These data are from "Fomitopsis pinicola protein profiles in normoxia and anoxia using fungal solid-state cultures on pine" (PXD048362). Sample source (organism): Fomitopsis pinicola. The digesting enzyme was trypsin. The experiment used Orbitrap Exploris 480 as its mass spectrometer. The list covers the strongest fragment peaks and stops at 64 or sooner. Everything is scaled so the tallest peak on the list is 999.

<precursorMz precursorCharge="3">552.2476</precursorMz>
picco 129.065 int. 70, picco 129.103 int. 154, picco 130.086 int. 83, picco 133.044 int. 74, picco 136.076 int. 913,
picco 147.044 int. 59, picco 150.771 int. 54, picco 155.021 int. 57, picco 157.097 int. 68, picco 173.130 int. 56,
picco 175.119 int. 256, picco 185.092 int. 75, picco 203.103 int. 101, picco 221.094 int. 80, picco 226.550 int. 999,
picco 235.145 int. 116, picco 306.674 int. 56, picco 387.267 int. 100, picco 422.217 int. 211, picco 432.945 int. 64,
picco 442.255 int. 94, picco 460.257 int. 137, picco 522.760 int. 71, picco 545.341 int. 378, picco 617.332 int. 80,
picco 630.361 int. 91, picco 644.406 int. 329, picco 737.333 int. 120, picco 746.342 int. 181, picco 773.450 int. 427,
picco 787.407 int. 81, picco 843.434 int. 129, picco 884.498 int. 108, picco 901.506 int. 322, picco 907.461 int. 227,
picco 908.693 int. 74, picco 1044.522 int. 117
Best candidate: YGTC[Carbamidomethyl]EHGGYGLGVER
Certainty: 99%
Modifications: carbamidomethylation on C4
Molecular formula: C70H103N21O24S
Calculated monoisotopic mass: 1653.7206 Da
Precursor mass error: +0.3 ppm
Intensity explained: 35%
Bonds covered: 7 of 14
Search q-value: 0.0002
Neutral mass: 1653.721 Da
Order not fixed by the main ion series: T3-E5, G7-Y9, G10-L11, G12-E14
Fragment ions:
m/z 133.04: imm C(cam)
m/z 136.08: imm Y
m/z 175.12: y1
m/z 221.09: b2
m/z 306.67: y6-H2O++
m/z 460.26: y4
m/z 522.76: y10++
m/z 630.36: y6
m/z 737.33: y14-H2O++
m/z 746.34: y14++
m/z 907.46: y9
m/z 1044.52: y10